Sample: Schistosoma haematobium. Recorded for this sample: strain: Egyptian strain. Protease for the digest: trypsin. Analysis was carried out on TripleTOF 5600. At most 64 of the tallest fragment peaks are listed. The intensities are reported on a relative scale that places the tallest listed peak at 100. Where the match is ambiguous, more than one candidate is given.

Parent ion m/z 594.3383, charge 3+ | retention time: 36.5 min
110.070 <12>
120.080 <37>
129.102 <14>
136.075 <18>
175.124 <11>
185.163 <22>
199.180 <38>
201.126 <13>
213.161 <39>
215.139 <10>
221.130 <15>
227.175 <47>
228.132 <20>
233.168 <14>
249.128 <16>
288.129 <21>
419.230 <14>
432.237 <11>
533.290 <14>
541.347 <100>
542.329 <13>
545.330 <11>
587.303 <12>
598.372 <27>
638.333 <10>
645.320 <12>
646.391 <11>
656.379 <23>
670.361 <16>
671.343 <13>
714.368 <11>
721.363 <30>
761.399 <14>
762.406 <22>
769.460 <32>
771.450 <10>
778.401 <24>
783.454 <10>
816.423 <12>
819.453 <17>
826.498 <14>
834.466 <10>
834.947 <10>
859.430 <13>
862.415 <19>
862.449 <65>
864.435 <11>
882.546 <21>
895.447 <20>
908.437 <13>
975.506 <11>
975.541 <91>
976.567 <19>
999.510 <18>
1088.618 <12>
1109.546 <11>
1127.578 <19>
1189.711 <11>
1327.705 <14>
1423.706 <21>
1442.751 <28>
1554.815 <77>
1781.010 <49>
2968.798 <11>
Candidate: ILINSLQDTLHGIESK
Match probability: 99%
Modifications: none
Elemental formula: C78H133N21O26
Explained intensity: 24%
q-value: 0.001
Precursor neutral mass: 1779.993 Da
Order taken from the database: S5-L6, D8-L10, G12-K16
Fragment annotation: 1554.82: y14; 227.18: b2; 199.18: a2; 721.36: y13²⁺; 1423.71: y13-H2O; 1127.58: y10; 999.51: y9; 670.36: y6; 1327.71: y12; 533.29: y5; 129.10: y1-H2O; 110.07: Imm-H; 1109.55: y10-H2O; 834.47: y15²⁺